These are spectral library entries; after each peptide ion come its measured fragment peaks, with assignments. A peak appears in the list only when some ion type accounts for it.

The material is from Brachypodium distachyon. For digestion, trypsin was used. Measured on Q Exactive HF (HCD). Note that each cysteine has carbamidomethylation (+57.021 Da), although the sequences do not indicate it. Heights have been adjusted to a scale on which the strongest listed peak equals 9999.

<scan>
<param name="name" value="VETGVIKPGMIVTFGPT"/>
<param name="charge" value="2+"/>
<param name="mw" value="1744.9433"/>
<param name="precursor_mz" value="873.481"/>
<masses>120.081 127.087 155.082 185.165 199.107 201.124 213.160 217.118 221.128 229.118 242.186 249.123 256.129 258.146 274.140 286.122 369.177 387.188 399.205 403.198 421.208 458.262 468.243 486.255 498.276 522.255 599.338 728.398 1012.548 1224.702 1308.733</masses>
<heights>1496 1177 1987 515 1142 1064 589 9999 334 1404 377 352 3449 683 3728 300 682 720 635 459 965 630 386 1482 783 548 928 506 304 506 295</heights>
<label>"immonium F" "int PG-CO" "int PG" "int VI-CO" "y2-H2O+" "a2+" "int VI" "y2+" "int TF-CO" "b2+" "int IK" "int TF" "y3-H2O+" "int TGV" "y3+" "int PGM" "b4-H2O+" "b4+" "int PGMI" "y4-H2O+" "y4+" "a5+" "b5-H2O+" "b5+" "int PGMIV" "y5+" "b6+" "b14-NH3++" "b10+" "b12+" "b13-NH3+"</label>
</scan>
Confidence: 99%